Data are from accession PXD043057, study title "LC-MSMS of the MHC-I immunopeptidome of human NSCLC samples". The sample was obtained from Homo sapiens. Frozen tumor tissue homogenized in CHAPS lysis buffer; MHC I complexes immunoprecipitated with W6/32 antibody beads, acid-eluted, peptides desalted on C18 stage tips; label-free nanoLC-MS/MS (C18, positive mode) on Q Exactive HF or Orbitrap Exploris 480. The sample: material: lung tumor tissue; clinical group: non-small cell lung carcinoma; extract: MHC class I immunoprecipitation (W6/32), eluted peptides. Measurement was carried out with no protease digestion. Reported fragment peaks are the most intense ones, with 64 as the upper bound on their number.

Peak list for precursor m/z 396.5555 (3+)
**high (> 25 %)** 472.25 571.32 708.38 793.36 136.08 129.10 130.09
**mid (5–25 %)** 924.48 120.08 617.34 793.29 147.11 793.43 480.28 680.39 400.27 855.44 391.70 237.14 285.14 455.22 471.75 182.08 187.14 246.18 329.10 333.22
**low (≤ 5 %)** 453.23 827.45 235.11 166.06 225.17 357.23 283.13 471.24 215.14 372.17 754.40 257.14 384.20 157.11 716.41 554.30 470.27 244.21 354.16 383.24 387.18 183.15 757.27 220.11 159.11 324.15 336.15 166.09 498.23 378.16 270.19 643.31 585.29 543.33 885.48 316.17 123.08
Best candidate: RISDVHFSVK
P(correct): 99%
Not ruled out: none
PTMs: none
Calculated mass: 1186.6459 Da
Cleavages seen: 8 of 9
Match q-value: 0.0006
From protein: Chromobox protein homolog 6 (CBX6, O95503)
Residues: 91-100
Species: Homo sapiens
Measured neutral mass: 1186.645 Da
Residues the ladder does not order: R1-I2
Labelled peaks:
b4	472.25
b5	571.32
b6	708.38
y1-18	129.10
y1-17	130.09
b8-18	924.48
Imm-F	120.08
y5	617.34
y1	147.11
y4	480.28
a6	680.39
VH internal	237.14
HF internal	285.14
b4-17	455.22
b8^2	471.75
y2	246.18
y3	333.22
FS internal	235.11
b3	357.23
VHFS internal	471.24
HFS internal	372.17
HF-28 internal	257.14
VHF internal	384.20
y6	716.41
b5-17	554.30
HFS-18 internal	354.16
b2	270.19
a5	543.33